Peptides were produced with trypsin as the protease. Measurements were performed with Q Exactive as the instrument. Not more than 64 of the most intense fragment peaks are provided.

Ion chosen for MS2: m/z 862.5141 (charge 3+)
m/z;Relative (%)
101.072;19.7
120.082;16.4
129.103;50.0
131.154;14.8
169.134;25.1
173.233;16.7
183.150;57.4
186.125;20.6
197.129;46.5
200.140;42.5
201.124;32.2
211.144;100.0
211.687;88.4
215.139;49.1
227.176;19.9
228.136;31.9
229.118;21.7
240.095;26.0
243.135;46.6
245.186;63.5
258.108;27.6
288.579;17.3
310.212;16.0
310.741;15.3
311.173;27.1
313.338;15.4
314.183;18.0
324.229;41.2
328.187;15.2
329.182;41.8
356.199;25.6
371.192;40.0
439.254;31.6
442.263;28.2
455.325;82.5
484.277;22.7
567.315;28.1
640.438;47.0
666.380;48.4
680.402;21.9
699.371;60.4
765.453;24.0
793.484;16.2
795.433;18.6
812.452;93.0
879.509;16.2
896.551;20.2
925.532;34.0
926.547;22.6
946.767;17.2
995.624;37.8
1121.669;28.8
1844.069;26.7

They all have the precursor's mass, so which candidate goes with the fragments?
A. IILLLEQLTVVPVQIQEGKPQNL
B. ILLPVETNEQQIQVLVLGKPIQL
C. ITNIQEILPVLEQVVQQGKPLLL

Choice C (ITNIQEILPVLEQVVQQGKPLLL).

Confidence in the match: 0.99
Peak labels:
- 101.072: Q immonium
- 197.129: b2-H2O
- 215.139: b2
- 227.176: y2-H2O
- 245.186: y2
- 310.212: internal LPV
- 311.173: b3-H2O
- 314.183: internal QGK
- 324.229: internal ILP
- 329.182: b3
- 371.192: internal IQE
- 439.254: internal PVLE
- 442.263: b4
- 455.325: y4
- 484.277: internal IQEI
- 567.315: internal PVLEQ
- 640.438: y6
- 666.380: internal PVLEQV
- 699.371: b6
- 795.433: b7-NH3
- 812.452: b7
- 896.551: y8
- 925.532: b8
- 995.624: y9
- 1121.669: b10